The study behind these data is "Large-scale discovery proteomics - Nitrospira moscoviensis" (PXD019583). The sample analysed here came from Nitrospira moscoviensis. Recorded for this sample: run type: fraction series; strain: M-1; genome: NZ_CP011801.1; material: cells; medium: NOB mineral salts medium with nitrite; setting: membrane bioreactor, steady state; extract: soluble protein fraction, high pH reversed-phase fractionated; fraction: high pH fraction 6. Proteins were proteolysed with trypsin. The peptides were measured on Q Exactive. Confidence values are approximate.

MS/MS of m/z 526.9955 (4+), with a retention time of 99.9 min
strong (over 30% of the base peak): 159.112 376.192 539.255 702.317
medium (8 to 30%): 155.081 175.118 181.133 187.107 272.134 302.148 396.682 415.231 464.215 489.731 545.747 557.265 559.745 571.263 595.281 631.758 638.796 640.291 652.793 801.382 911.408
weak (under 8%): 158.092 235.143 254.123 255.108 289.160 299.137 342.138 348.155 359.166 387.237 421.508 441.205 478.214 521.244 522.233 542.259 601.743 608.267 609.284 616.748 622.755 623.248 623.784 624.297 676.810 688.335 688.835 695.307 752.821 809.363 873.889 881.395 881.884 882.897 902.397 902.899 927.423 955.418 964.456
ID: SVPGFLIEPYYVYYSNR, carrying a calcium ion in place of two protons (+37.947 Da) at an undetermined site
Probability correct: 90%
Species: Nitrospira moscoviensis
Precursor neutral mass: 2103.953 Da
Fragment annotation: y(1) = 175.118 | y(2) = 289.160 | y(3) = 376.192 | y(4) = 539.255 | y(5) = 702.317 | y(6) = 801.382 | y(7) = 964.456 | y(11)^2 = 752.821 | y(12)^2 = 809.363 | y(13)^2 = 882.897 | y(14)^2 = 911.408 | b(2) = 187.107 | y(1)-17 = 158.092 | y(2)-17 = 272.134 | y(3)-17 = 359.166 | y(4)-18 = 521.244 | y(4)-17 = 522.233 | y(13)-18^2 = 873.889 | y(14)-18^2 = 902.397 | y(14)-17^2 = 902.899 | a(2) = 159.112 | PG internal = 155.081 | PGF internal = 302.148 | PGFL internal = 415.231 | PGFLIE[+37.9469] internal = 695.307